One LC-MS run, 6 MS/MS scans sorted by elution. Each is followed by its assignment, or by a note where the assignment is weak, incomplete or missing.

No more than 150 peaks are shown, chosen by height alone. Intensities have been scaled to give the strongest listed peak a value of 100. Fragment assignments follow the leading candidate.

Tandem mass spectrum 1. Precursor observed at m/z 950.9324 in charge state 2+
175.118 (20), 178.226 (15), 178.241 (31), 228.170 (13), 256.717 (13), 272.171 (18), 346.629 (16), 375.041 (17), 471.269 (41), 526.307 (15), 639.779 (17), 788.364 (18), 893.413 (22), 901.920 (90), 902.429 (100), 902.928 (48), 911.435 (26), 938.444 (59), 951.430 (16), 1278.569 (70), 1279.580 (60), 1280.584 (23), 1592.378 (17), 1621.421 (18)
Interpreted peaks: 1278.569 -> y11, 1279.580 -> y11 13C, 938.444 -> y8, 471.269 -> y4, 1280.584 -> y11 13C2, 175.118 -> y1, 272.171 -> y2, 788.364 -> y14-98(2+), 228.170 -> b2
Proposed sequence: KVS[+79.9663]VEPQDSHQDAQPR, probability 0.90
Precursor error: +1.4 ppm
Species: Mus musculus

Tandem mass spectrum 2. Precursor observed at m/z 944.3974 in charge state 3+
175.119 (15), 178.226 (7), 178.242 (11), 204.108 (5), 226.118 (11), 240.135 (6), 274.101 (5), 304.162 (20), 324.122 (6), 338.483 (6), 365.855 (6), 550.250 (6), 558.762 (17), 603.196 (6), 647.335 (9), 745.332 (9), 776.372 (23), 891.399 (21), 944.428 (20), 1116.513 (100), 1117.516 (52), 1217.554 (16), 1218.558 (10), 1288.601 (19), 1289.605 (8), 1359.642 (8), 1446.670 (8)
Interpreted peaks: 1116.513 -> y9, 1117.516 -> y9 13C, 776.372 -> y6, 891.399 -> y7, 304.162 -> y2, 1288.601 -> y11, 558.762 -> y9(2+), 1217.554 -> y10, 175.119 -> y1, 226.118 -> PQ internal, 1218.558 -> y10 13C, 647.335 -> y5, 1359.642 -> y12, 1289.605 -> y11 13C, 1446.670 -> y13, 550.250 -> y9-17(2+), 274.101 -> DSA internal
Proposed sequence: KS[+79.9663]ADAGSQKDSDDSAATPQDETIEER, probability 0.30; alternatively KSADAGS[+79.9663]QKDSDDSAATPQDETIEER, probability 0.30; alternatively KSADAGSQKDS[+79.9663]DDSAATPQDETIEER, probability 0.30; alternatively KSADAGSQKDSDDS[+79.9663]AATPQDETIEER, probability 0.05
These differ only in where the modification sits.
Species: Mus musculus

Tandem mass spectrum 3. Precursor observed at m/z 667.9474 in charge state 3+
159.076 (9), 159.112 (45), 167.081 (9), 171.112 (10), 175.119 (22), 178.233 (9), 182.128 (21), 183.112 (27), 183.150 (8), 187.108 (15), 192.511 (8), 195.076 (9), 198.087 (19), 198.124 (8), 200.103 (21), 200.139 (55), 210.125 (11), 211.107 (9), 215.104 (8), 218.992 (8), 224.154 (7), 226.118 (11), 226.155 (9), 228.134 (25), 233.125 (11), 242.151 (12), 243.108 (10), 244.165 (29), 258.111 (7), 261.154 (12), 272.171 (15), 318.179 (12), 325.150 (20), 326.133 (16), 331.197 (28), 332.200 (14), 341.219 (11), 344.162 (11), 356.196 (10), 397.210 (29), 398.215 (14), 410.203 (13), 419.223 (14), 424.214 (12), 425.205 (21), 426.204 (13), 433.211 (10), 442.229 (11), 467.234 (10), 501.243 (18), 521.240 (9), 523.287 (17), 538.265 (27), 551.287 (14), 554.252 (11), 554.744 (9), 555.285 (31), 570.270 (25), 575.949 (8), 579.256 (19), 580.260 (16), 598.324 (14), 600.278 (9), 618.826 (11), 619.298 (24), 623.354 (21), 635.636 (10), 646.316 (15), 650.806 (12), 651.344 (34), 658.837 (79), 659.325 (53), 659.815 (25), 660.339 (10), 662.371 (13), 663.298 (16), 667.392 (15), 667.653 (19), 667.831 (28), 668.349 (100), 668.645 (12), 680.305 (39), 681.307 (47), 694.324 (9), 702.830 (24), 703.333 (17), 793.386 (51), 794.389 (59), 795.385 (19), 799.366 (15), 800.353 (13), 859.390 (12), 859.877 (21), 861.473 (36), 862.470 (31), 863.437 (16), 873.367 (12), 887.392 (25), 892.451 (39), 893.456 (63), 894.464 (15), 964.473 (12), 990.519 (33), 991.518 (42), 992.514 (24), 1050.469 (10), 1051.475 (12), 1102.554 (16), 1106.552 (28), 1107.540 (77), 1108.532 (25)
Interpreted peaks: 659.325 -> y12(2+), 159.112 -> a2, 887.392 -> y8, 702.830 -> y13(2+), 175.119 -> y1, 703.333 -> y13(2+) 13C, 663.298 -> y6, 187.108 -> b2, 800.353 -> y7, 650.806 -> y12-17(2+), 859.390 -> y16-98(2+), 1051.475 -> y9 13C, 554.252 -> y10(2+), 1050.469 -> y9, 433.211 -> y4, 694.324 -> y13-17(2+)
Proposed sequence: SVS[+79.9663]EDSPLGYSHTEGNSR, probability 0.75; alternatively SVSEDS[+79.9663]PLGYSHTEGNSR, probability 0.05; alternatively S[+79.9663]VSEDSPLGYSHTEGNSR, probability 0.05
These differ only in where the modification sits.
Species: Mus musculus
Probably co-isolated: QVDVVITC[+57.0215]TGNK [z=2] - 228.134 -> b2, 261.154 -> y2, 318.179 -> y3, 419.223 -> y4, 442.229 -> b4, 579.256 -> y5, 680.305 -> y6, 793.386 -> y7, 892.451 -> y8, 991.518 -> y9, 1106.552 -> y10

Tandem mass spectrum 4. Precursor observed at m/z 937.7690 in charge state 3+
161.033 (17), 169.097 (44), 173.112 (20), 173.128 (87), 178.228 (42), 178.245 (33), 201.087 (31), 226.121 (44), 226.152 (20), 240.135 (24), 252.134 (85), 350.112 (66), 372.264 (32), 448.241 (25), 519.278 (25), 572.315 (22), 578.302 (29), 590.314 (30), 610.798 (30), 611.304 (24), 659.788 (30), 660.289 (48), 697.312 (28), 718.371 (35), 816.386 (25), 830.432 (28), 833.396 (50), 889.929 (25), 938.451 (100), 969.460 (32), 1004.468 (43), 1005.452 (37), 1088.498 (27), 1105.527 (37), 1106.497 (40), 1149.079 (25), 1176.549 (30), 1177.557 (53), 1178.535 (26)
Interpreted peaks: 173.128 -> a2, 350.112 -> PAT[+79.9663] internal, 833.396 -> y8, 1004.468 -> y10, 718.371 -> y7, 1176.549 -> y12, 590.314 -> y6, 1088.498 -> y11-17, 519.278 -> y5, 448.241 -> y4
Proposed sequence: TVPAT[+79.9663]PPRTGS[+79.9663]PLTVATGNDQAATEAK, probability 0.45; alternatively T[+79.9663]VPATPPRTGS[+79.9663]PLTVATGNDQAATEAK, probability 0.10; alternatively TVPATPPRTGS[+79.9663]PLT[+79.9663]VATGNDQAATEAK, probability 0.10; alternatively T[+79.9663]VPAT[+79.9663]PPRTGSPLTVATGNDQAATEAK, probability 0.05; alternatively none of these, probability 0.30
These differ only in where the modification sits.

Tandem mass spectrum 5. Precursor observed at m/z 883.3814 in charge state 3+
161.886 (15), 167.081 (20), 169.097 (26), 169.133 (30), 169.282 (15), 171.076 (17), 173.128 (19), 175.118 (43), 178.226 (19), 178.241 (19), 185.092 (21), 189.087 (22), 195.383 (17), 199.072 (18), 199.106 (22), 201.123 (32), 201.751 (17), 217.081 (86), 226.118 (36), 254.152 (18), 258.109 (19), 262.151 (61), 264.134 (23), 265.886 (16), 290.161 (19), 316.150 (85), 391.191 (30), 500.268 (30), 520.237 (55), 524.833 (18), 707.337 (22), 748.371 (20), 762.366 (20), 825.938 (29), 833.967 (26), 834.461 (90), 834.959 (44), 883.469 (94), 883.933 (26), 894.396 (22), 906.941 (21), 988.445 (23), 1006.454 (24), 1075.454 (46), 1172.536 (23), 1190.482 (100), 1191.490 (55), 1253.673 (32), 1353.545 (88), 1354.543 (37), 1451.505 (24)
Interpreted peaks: 1190.482 -> y10-98, 1353.545 -> y11-98, 217.081 -> b2, 316.150 -> b3, 262.151 -> y2, 520.237 -> y4, 1191.490 -> y10-98 13C, 1075.454 -> y9-98, 175.118 -> y1, 1354.543 -> y11-98 13C, 391.191 -> y3, 500.268 -> b5, 1451.505 -> y11, 189.087 -> a2, 762.366 -> y6, 199.072 -> b2-18
Proposed sequence: SEVIAVEESGPVYDS[+79.9663]EDELEESR, probability 0.90
Precursor error: +6.1 ppm
Species: Mus musculus

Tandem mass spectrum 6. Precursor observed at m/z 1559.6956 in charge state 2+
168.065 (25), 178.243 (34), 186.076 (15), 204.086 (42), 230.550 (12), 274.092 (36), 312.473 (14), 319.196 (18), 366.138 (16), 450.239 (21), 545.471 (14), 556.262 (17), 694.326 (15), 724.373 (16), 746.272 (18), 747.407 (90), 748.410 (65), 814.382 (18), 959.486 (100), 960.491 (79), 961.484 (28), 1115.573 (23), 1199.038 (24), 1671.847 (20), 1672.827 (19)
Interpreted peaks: 959.486 -> y9, 747.407 -> y7, 960.491 -> y9 13C, 748.410 -> y7 13C, 1115.573 -> y11, 450.239 -> y4, 319.196 -> y3, 556.262 -> PTEVE internal
Proposed sequence: WNSNDFIDAFAS[+79.9663]PTEVEGVPDPTVMATK, probability 0.45; alternatively WNSNDFIDAFASPT[+79.9663]EVEGVPDPTVMATK, probability 0.10; alternatively WNS[+79.9663]NDFIDAFASPTEVEGVPDPTVMATK, probability 0.05; alternatively none of these, probability 0.40
These differ only in where the modification sits.

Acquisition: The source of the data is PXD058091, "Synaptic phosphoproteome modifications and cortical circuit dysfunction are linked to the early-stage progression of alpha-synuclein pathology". Sample organism: Mus musculus. The sample: strain: C57; material: sensorimotor cortex homogenate; treatment: alpha-synuclein preformed fibrils; time: 3 months post-injection; extract: phosphopeptide enrichment (PolyMAC). Protein digestion was performed with trypsin. Instrument: Orbitrap Fusion Lumos, HCD.